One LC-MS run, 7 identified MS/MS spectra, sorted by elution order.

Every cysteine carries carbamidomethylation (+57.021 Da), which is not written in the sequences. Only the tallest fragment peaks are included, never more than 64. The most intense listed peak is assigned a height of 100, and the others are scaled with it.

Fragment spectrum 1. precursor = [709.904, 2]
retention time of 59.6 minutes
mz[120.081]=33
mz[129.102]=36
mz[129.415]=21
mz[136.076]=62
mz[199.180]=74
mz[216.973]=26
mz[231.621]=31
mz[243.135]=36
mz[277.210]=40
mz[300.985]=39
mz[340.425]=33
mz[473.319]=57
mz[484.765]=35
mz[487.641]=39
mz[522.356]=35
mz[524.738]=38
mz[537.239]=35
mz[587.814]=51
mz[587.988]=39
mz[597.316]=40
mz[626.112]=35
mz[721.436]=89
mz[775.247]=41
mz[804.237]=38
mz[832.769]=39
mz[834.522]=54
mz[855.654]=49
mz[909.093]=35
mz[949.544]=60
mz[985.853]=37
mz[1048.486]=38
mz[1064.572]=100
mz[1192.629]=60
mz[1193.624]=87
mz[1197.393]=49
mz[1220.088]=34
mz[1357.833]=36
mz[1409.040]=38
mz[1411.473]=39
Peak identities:
immonium F	120.08
y1-H2O	129.10
a2	199.18
y4	473.32
y10-H2O++	587.81
y6	721.44
y7	834.52
y8	949.54
y9	1064.57
y10	1192.63
y10 M+1	1193.62
Candidate sequences: {"LLQDDITFGLRK": "secure, 99%"}
Theoretical neutral mass: 1417.7929 Da | Cleavages seen: 6 of 11 | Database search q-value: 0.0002 | Species: Mus musculus | Neutral mass: 1417.793 Da

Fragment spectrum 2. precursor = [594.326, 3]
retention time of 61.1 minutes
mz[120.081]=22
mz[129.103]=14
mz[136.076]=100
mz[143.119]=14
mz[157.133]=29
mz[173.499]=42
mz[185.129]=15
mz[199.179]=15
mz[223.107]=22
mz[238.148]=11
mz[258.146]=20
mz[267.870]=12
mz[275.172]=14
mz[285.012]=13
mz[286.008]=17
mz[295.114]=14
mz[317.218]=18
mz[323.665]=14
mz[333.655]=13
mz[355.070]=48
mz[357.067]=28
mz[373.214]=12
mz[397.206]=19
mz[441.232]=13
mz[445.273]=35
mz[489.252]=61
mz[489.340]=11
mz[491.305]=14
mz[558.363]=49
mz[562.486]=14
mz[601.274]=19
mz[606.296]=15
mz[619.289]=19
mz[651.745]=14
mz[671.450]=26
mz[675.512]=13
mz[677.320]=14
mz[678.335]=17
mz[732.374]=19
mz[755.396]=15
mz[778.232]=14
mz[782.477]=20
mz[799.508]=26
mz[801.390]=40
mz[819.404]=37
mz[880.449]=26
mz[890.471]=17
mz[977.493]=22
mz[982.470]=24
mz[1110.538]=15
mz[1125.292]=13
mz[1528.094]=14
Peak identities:
y1-H2O	129.10
immonium Y	136.08
y2-NH3	258.15
y2	275.17
y5	558.36
b5-H2O	601.27
b5	619.29
y6	671.45
b6	732.37
y7-NH3	782.48
y7	799.51
b7-H2O	801.39
b7	819.40
b8	982.47
b9	1110.54
Candidate sequences: {"M[Oxidation]RVESLSYQLLGLQK": "secure, 99%"}
Theoretical neutral mass: 1779.9553 Da | Cleavages seen: 7 of 14 | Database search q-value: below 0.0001 | Species: Mus musculus | Neutral mass: 1779.956 Da

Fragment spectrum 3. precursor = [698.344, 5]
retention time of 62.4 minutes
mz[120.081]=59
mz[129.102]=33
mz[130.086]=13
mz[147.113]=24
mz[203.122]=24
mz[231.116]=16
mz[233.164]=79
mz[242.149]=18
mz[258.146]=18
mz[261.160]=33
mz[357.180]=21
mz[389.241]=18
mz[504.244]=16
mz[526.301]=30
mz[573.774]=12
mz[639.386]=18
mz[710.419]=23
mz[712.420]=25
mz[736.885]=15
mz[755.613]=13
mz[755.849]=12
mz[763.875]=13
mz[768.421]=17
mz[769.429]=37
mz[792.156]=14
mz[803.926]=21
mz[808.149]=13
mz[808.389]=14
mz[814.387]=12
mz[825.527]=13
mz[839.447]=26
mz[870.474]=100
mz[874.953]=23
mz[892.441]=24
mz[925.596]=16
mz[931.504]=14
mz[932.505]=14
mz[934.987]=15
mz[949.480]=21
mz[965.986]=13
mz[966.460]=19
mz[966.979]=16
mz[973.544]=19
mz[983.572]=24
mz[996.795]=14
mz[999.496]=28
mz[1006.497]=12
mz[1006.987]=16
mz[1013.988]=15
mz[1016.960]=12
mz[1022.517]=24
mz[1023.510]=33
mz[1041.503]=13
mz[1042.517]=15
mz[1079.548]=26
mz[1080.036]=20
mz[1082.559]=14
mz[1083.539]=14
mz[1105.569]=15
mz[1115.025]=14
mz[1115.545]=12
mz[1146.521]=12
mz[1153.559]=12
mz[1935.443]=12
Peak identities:
immonium F	120.08
y1-H2O	129.10
y1-NH3	130.09
y1	147.11
a2	233.16
y2-H2O	258.15
b2	261.16
internal LQD	357.18
y3	389.24
internal FLQD	504.24
y4	526.30
y9++	573.77
y5	639.39
y6	710.42
y8	999.50
b17-NH3++	1013.99
b17++	1022.52
y9	1146.52
Candidate sequences: {"IFLQDIKKPDRDDWESGLNAM[Oxidation]ECALHLEK": "probable, 90%"}
Theoretical neutral mass: 3486.6912 Da | Cleavages seen: 9 of 28 | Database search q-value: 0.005 | Species: Mus musculus | Neutral mass: 3486.684 Da

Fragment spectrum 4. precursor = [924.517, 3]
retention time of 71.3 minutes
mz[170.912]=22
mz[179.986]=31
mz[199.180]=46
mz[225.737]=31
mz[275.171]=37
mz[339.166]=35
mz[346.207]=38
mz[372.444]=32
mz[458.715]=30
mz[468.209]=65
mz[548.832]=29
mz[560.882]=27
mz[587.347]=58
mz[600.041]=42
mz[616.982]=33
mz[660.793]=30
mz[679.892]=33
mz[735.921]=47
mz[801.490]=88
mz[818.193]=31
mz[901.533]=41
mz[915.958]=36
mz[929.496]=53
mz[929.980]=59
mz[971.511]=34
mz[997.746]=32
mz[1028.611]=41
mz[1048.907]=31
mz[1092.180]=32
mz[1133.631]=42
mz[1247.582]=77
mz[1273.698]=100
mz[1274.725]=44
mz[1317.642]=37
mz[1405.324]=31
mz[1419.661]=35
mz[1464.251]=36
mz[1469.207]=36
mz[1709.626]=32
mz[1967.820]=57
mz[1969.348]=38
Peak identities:
a2	199.18
y3	275.17
y4	346.21
y7	587.35
y9	801.49
b17++	929.50
b8	971.51
y11	1028.61
y14	1273.70
Candidate sequences: {"ILESDRKEPLFGISTGNIITGLAAGAK": "probable, 90%"}
Theoretical neutral mass: 2770.5229 Da | Cleavages seen: 8 of 26 | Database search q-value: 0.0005 | Species: Mus musculus | Neutral mass: 2770.529 Da

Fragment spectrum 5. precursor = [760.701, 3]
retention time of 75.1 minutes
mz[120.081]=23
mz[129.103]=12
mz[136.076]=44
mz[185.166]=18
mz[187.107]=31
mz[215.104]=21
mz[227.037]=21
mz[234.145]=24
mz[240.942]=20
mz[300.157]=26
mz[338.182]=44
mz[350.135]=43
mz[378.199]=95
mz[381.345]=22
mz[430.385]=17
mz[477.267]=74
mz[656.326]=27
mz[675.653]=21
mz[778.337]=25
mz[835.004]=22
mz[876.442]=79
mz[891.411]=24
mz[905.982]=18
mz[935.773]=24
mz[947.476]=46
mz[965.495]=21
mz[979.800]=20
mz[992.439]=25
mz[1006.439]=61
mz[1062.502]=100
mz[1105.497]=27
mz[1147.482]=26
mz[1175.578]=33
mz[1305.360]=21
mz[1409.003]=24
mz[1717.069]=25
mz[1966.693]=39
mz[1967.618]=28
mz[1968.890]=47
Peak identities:
y1-H2O	129.10
immonium Y	136.08
internal DV-CO	187.11
internal DV	215.10
y2	234.15
internal GEL	300.16
b3	350.14
y4	378.20
y5	477.27
y9	876.44
b8	891.41
y10	947.48
b9	1006.44
y11	1062.50
b10	1105.50
Candidate sequences: {"YGELEEGIDVLDADGNLVGSSK": "secure, 99%"}
Theoretical neutral mass: 2279.0805 Da | Cleavages seen: 10 of 21 | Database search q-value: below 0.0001 | Species: Mus musculus | Neutral mass: 2279.081 Da

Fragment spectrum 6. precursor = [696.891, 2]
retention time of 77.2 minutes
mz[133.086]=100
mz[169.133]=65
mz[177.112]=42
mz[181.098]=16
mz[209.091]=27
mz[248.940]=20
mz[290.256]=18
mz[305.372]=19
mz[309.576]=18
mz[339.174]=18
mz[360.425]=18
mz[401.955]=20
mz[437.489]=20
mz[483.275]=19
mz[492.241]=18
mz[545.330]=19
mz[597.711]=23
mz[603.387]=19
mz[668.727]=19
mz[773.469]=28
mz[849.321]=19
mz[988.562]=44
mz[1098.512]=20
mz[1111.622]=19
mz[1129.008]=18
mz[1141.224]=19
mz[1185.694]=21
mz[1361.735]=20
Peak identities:
a2	181.10
b2	209.09
b5	492.24
y7	773.47
y9	988.56
Candidate sequences: {"[Gln->pyro-Glu]-QPPVSQGLLETLK": "probable, 90%"}
Theoretical neutral mass: 1391.7660 Da | Cleavages seen: 4 of 12 | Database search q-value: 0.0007 | Species: Mus musculus | Neutral mass: 1391.767 Da

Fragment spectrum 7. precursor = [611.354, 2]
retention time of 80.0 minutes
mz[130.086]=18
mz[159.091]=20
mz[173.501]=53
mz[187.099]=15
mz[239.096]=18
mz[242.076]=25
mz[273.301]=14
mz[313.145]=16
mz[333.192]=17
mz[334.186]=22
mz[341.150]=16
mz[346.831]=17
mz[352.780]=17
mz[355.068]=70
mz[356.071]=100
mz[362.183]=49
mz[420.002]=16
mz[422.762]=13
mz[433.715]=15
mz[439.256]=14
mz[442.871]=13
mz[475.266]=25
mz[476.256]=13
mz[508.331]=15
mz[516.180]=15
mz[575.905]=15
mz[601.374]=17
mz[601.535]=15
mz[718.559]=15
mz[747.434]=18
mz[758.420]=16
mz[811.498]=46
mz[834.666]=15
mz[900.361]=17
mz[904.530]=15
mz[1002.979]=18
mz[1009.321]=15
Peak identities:
y1-NH3	130.09
immonium W	159.09
y2	333.19
a3	334.19
b3	362.18
b4	475.27
y6	747.43
b7-H2O	758.42
Candidate sequences: {"[Gln->pyro-Glu]-QLHLLTSLWK": "probable, 90%"}
Theoretical neutral mass: 1220.6917 Da | Cleavages seen: 3 of 9 | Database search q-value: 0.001 | Neutral mass: 1220.693 Da

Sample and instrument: The sample material stems from Mus musculus. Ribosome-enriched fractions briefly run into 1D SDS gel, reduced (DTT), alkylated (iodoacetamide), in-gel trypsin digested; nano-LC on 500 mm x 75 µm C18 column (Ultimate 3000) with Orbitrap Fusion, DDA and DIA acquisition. Sample conditions: strain: CD-1 IGS. The digesting enzyme was trypsin. What were the spectra measured on? Orbitrap Fusion.